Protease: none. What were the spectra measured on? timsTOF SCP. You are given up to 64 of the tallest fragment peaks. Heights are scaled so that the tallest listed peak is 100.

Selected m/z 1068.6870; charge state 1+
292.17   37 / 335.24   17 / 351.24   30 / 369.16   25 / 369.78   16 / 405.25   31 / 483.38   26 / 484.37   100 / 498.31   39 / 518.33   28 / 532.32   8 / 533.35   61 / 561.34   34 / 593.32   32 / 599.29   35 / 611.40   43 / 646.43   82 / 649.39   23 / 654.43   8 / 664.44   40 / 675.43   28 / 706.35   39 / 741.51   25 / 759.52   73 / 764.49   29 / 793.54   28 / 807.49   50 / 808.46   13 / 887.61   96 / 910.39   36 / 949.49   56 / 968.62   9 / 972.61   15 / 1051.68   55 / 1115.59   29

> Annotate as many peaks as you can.
y2-H2O at 292.17, b3 at 405.25, y4-H2O at 518.33, b4 at 533.35, b5 at 646.43, y5 at 664.44, b6-H2O at 741.51, b6 at 759.52, b7 at 887.61, prec-NH3 at 1051.68

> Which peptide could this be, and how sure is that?
LYKKILKY
Chance of being right: 0.99

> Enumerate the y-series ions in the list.
y5.